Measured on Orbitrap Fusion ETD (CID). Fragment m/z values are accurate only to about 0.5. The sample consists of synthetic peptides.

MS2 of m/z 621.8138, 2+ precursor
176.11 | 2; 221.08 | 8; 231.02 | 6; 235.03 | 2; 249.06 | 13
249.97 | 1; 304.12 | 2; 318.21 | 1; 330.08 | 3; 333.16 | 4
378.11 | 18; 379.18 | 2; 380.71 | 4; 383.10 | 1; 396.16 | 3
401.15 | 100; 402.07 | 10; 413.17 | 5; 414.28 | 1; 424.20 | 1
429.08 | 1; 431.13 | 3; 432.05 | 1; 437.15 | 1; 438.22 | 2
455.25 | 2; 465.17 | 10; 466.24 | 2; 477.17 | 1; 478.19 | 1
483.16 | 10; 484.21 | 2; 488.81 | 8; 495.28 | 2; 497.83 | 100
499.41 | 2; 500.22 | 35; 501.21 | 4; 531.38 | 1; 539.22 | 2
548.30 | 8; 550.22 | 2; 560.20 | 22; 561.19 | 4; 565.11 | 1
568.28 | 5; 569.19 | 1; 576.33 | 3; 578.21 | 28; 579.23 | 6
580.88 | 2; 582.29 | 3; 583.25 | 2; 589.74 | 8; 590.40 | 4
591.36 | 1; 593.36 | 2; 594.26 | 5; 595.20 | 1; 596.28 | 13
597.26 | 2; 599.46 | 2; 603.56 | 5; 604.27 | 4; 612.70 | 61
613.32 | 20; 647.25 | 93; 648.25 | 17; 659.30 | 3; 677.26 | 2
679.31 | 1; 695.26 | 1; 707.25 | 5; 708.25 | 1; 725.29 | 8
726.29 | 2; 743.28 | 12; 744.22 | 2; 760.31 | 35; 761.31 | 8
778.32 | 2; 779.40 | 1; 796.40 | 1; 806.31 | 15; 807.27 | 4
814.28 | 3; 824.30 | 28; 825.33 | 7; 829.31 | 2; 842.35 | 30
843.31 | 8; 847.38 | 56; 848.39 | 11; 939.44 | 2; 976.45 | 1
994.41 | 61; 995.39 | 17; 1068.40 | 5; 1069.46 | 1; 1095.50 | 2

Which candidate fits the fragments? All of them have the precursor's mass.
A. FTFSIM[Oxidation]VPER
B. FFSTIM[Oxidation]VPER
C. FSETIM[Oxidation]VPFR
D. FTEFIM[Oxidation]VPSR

A, FTFSIM[Oxidation]VPER.

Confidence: confident
Interpreted peaks:
y2	304.12
y3	401.15
y4	500.22
y5	647.25
y6	760.31
y6++	380.71
y7	847.38
y8	994.41
y8++	497.83
y9++	548.30
b2	249.06
b3	396.16
b4	483.16
b5	596.28
b6	743.28
b7	842.35
b9	1068.40
y7-H2O	829.31
y8-H2O++	488.81
b2-H2O	231.02
b3-H2O	378.11
b4-H2O	465.17
b5-H2O	578.21
b6-H2O	725.29
b7-H2O	824.30
a2	221.08
a4	455.25
a5	568.28
precursor-H2O++	612.70
b3-H2O 13C	379.18
y3 13C	402.07
b4-H2O 13C	466.24
b4 13C	484.21
y4 13C	501.21
b5-H2O 13C	579.23
b5 13C	597.26
y5 13C	648.25
b6-H2O 13C	726.29
b6 13C	744.22
y6 13C	761.31
b7-H2O 13C	825.33
b7 13C	843.31
y7 13C	848.39
y8 13C	995.39
b9 13C	1069.46